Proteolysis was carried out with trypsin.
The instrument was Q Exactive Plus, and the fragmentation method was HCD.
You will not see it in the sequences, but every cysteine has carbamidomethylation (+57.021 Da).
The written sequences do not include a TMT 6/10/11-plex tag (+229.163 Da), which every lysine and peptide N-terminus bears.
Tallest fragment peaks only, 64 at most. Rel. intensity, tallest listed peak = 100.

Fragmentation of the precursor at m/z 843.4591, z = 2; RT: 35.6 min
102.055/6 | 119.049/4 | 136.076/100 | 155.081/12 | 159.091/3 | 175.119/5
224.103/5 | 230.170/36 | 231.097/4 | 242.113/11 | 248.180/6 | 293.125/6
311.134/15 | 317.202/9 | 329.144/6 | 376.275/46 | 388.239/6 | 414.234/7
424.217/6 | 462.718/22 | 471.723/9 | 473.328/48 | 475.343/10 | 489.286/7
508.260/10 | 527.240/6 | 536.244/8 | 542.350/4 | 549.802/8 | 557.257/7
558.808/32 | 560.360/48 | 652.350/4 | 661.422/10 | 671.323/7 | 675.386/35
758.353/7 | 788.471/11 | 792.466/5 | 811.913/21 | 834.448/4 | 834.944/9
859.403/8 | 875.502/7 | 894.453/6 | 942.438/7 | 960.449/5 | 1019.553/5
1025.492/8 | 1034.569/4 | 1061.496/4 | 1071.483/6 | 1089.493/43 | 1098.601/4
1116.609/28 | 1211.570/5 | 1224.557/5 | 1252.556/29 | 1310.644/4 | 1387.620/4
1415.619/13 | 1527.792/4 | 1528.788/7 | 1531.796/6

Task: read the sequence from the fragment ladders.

The neutral mass calculated from the precursor m/z 843.4591 and charge 2+ is 1684.904 Da.

y ions: C-terminus first, starting mass water plus a proton (19.018):
y1 376.275: +357.257 = K(+229.16)
y2 475.343: +99.068 = V
y3 661.422: +186.079 = W
y4 792.466: +131.044 = M
y6 1034.569: +242.103 = possibly N + Q
MH+ exceeds the last y ion by 651.34, corresponding to a gap that this step does not resolve

The b-ion series, read from the N-terminus, with a start of 1.007 (one proton):
b1 317.202: +316.195 = S with the terminal +229.16
b2 388.239: +71.037 = A
b3 489.286: +101.047 = T
b4 652.350: +163.064 = Y
b6 894.453: +242.103 = possibly N + Q
b7 1025.492: +131.039 = M
b8 1211.570: +186.078 = W
b9 1310.644: +99.074 = V
Subtracting water and the last b ion from MH+: 357.26 = K(+229.16)

Partial sequence: SATY{242.103}MWVK.

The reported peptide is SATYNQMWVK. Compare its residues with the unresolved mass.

242.103 Da is NQ, whose residues add up to 242.102.
Its calculated mass is 1684.901 Da, and the precursor gives 1684.904.

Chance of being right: 99%
Interpreted peaks: [(136.076, "imm. Y"), (376.275, "y1"), (230.170, "tag ion"), (475.343, "y2"), (661.422, "y3"), (317.202, "b1"), (834.944, "prec-NH3^2"), (1025.492, "b7"), (489.286, "b3"), (388.239, "b2"), (894.453, "b6"), (1211.570, "b8"), (792.466, "y4"), (652.350, "b4"), (1034.569, "y6"), (1310.644, "b9"), (834.448, "prec-H2O^2"), (159.091, "imm. W")]